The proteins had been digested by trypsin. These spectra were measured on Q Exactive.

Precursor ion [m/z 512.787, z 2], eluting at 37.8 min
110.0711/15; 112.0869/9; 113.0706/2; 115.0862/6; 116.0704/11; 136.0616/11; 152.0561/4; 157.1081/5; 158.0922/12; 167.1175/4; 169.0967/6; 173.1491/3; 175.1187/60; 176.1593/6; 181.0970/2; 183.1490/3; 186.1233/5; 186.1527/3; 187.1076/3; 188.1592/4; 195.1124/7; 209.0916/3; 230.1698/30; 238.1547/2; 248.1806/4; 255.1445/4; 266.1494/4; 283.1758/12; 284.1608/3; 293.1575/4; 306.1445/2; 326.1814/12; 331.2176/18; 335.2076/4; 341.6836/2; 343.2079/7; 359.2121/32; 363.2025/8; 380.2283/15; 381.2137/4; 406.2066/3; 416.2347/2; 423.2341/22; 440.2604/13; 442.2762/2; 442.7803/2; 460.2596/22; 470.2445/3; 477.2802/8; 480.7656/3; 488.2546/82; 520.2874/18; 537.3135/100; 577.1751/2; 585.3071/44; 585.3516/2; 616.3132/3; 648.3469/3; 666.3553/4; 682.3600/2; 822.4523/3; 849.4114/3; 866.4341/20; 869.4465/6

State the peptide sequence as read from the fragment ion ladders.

Precursor m/z 512.787 at 2+ works out to 1023.559 Da neutral mass.

y series, read from the C-terminus, starting from water plus a proton (19.018):
y1 175.1187: +156.1009 = R
y3 343.2079: +168.0892 = maybe A + P; order not shown
y4 440.2604: +97.0525 = P
y5 537.3135: +97.0531 = P
y6 666.3553: +129.0418 = E
Difference between MH+ and the last y ion: 358.21 = E with the terminal +229.16

For the b series, read from the N-terminus and start from a proton (1.007):
b1 359.2121: +358.2048 = E with the terminal +229.16
b2 488.2546: +129.0425 = E
b3 585.3071: +97.0525 = P
b4 682.3600: +97.0529 = P
How far from the last b ion to MH+ minus water? 324.20 = residues not identified by this step

These steps get as far as [TMT6plex]-EEPP{168.0892}R, leaving the gaps open.

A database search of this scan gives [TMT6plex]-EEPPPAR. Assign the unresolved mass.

PA weighs 168.090, for the gap of 168.0892.
Total: 1023.555 Da calculated, 1023.559 Da from the precursor.

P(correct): 99%
Explained peaks: 537.3135 = y5, 488.2546 = b2, 175.1187 = y1, 585.3071 = b3, 359.2121 = b1, 230.1698 = tag ion, 423.2341 = y4-NH3, 460.2596 = a2, 520.2874 = y5-NH3, 331.2176 = a1, 440.2604 = y4, 158.0922 = y1-NH3, 326.1814 = y3-NH3, 112.0869 = immonium R-NH3, 363.2025 = int(PPPA), 343.2079 = y3, 195.1124 = int(PP), 169.0967 = int(PA), 157.1081 = y1-H2O, 266.1494 = int(PPA), 666.3553 = y6, 167.1175 = int(PP-CO), 470.2445 = b2-H2O, 648.3469 = y6-H2O, 682.3600 = b4